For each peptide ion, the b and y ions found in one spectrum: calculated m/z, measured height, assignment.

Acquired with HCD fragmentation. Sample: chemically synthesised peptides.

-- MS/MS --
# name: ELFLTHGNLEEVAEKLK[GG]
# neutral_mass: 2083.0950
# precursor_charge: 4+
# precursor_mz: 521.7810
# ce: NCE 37
idx | m/z | Intensity (%) | Ion
---: | ---: | ---: | ---:
1 | 243.134 | 29 | b2
2 | 261.156 | 57 | y1
3 | 351.711 | 5 | y5++
4 | 374.240 | 49 | y2
5 | 456.732 | 4 | b8++
6 | 502.335 | 49 | y3
7 | 631.377 | 43 | y4
8 | 702.414 | 100 | y5
9 | 801.483 | 25 | y6
10 | 912.457 | 35 | b8
11 | 930.525 | 11 | y7
12 | 1025.542 | 7 | b9
13 | 1154.584 | 6 | b10
14 | 1283.627 | 4 | b11

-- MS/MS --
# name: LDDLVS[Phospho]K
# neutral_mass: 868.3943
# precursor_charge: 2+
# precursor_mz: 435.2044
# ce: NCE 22
idx | m/z | Intensity (%) | Ion
---: | ---: | ---: | ---:
1 | 147.113 | 18 | y1
2 | 229.118 | 100 | b2
3 | 314.111 | 12 | y2
4 | 344.145 | 34 | b3
5 | 413.180 | 5 | y3
6 | 457.229 | 8 | b4
7 | 526.264 | 10 | y4
8 | 556.298 | 4 | b5
9 | 641.291 | 73 | y5
10 | 756.318 | 72 | y6

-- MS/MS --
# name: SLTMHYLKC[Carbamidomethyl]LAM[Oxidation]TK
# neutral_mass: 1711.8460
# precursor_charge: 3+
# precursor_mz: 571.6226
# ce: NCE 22
idx | m/z | Intensity (%) | Ion
---: | ---: | ---: | ---:
1 | 201.123 | 6 | b2
2 | 302.171 | 1 | b3
3 | 370.177 | 2 | y6++
4 | 434.225 | 1 | y7++
5 | 466.233 | 2 | y4
6 | 567.775 | 1 | b9++
7 | 572.299 | 100 | y9++
8 | 579.317 | 2 | y5
9 | 640.828 | 3 | y10++
10 | 706.348 | 5 | y11++
11 | 739.348 | 3 | y6
12 | 756.872 | 30 | y12++
13 | 846.418 | 2 | b7

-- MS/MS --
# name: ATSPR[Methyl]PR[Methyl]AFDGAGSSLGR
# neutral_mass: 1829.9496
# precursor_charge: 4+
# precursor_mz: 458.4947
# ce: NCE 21
idx | m/z | Intensity (%) | Ion
---: | ---: | ---: | ---:
1 | 173.092 | 1 | b2
2 | 173.116 | 2 | y3++
3 | 216.632 | 10 | y4++
4 | 232.140 | 40 | y2
5 | 260.148 | 9 | y5++
6 | 288.659 | 4 | y6++
7 | 345.224 | 35 | y3
8 | 395.544 | 4 | b11+++
9 | 419.223 | 6 | b12+++
10 | 432.257 | 47 | y4
11 | 433.254 | 5 | b8++
12 | 438.230 | 4 | b13+++
13 | 467.241 | 5 | b14+++
14 | 519.289 | 17 | y5
15 | 553.629 | 12 | y16+++
16 | 564.301 | 9 | b10++
17 | 576.310 | 29 | y6
18 | 587.311 | 3 | y17+++
19 | 592.812 | 100 | b11++
20 | 628.331 | 85 | b12++
21 | 656.841 | 100 | b13++
22 | 700.357 | 29 | b14++
23 | 743.873 | 25 | b15++

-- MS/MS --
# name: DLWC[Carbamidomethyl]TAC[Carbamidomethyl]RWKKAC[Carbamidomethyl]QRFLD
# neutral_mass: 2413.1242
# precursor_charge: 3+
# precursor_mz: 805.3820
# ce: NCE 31
idx | m/z | Intensity (%) | Ion
---: | ---: | ---: | ---:
1 | 229.118 | 11 | b2
2 | 415.198 | 14 | b3
3 | 519.263 | 14 | y8++
4 | 753.361 | 14 | b11++
5 | 754.401 | 8 | y11++
6 | 788.879 | 6 | b12++
7 | 834.417 | 19 | y12++
8 | 838.388 | 11 | y6
9 | 869.935 | 25 | y13++
10 | 909.425 | 31 | y7
11 | 920.459 | 50 | y14++
12 | 1000.474 | 100 | y15++
13 | 1037.520 | 19 | y8
14 | 1093.514 | 50 | y16++

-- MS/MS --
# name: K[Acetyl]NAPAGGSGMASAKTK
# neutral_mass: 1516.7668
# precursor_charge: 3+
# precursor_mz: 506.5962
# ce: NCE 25
idx | m/z | Intensity (%) | Ion
---: | ---: | ---: | ---:
1 | 147.113 | 3 | y1
2 | 248.160 | 4 | y2
3 | 285.156 | 31 | b2
4 | 291.156 | 5 | b6++
5 | 303.184 | 8 | y6++
6 | 319.666 | 4 | b7++
7 | 356.193 | 30 | b3
8 | 363.182 | 3 | b8++
9 | 368.705 | 6 | y7++
10 | 376.255 | 3 | y3
11 | 391.693 | 6 | b9++
12 | 397.215 | 15 | y8++
13 | 440.731 | 8 | y9++
14 | 447.293 | 6 | y4
15 | 457.213 | 6 | b10++
16 | 469.242 | 8 | y10++
17 | 492.732 | 4 | b11++
18 | 497.753 | 8 | y11++
19 | 524.283 | 5 | b5
20 | 533.271 | 4 | y12++
21 | 534.325 | 26 | y5
22 | 581.304 | 3 | b6
23 | 581.798 | 100 | y13++
24 | 605.362 | 41 | y6
25 | 617.316 | 77 | y14++
26 | 638.326 | 8 | b7
27 | 674.338 | 25 | y15++
28 | 686.338 | 3 | b15++
29 | 725.358 | 3 | b8
30 | 736.402 | 10 | y7
31 | 782.379 | 28 | b9
32 | 793.424 | 12 | y8
33 | 880.456 | 2 | y9
34 | 913.420 | 4 | b10
35 | 994.499 | 3 | y11
36 | 1065.536 | 1 | y12